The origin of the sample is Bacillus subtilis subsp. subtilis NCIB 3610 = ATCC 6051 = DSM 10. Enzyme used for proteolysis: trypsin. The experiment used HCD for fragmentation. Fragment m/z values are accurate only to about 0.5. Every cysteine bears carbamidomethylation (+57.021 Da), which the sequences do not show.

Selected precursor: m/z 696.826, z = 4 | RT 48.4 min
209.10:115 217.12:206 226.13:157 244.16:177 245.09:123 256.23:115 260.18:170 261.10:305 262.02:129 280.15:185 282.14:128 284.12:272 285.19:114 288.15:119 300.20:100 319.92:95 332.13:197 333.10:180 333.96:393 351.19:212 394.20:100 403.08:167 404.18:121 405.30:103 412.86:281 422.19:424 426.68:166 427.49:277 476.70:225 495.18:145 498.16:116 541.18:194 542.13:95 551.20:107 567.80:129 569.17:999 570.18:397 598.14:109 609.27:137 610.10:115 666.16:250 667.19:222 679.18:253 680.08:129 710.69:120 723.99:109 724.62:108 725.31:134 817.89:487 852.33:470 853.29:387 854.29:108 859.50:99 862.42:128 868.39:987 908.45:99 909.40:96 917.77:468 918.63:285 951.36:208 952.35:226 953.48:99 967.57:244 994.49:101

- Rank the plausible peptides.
  AAHAAFPWVVTWDDHEVENNYANK
Confidence: 99%

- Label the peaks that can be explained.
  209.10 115 unknown
217.12 206 unknown
226.13 157 unknown
244.16 177 unknown
245.09 123 unknown
256.23 115 unknown
260.18 170 unknown
261.10 305 y2
262.02 129 unknown
280.15 185 b3
282.14 128 unknown
284.12 272 unknown
285.19 114 unknown
288.15 119 unknown
300.20 100 unknown
319.92 95 unknown
332.13 197 y3
333.10 180 unknown
333.96 393 b7++
351.19 212 b4
394.20 100 a5
403.08 167 unknown
404.18 121 unknown
405.30 103 unknown
412.86 281 unknown
422.19 424 b5
426.68 166 b8++ or y7++
427.49 277 unknown
476.70 225 unknown
495.18 145 y4
498.16 116 unknown
541.18 194 a6 or y9++
542.13 95 unknown
551.20 107 b6-H2O
567.80 129 unknown
569.17 999 b6
570.18 397 b6 13C
598.14 109 unknown
609.27 137 y5
610.10 115 unknown
666.16 250 unknown
667.19 222 unknown
679.18 253 unknown
680.08 129 unknown
710.69 120 unknown
723.99 109 unknown
724.62 108 unknown
725.31 134 unknown
817.89 487 unknown
852.33 470 y7 or b8
853.29 387 unknown
854.29 108 unknown
859.50 99 unknown
862.42 128 unknown
868.39 987 unknown
908.45 99 b16-H2O++ or y15-H2O++
909.40 96 unknown
917.77 468 y15++ or b16++
918.63 285 unknown
951.36 208 y8
952.35 226 unknown
953.48 99 unknown
967.57 244 unknown
994.49 101 unknown

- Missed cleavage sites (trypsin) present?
  It has none.

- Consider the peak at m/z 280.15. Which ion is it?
  It is b3 at m/z 280.15: the first 3 residues (AAH), charge 1+.

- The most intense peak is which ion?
  The ion observed at m/z 569.17 is b6. It represents the first 6 residues (AAHAAF), charge 1+.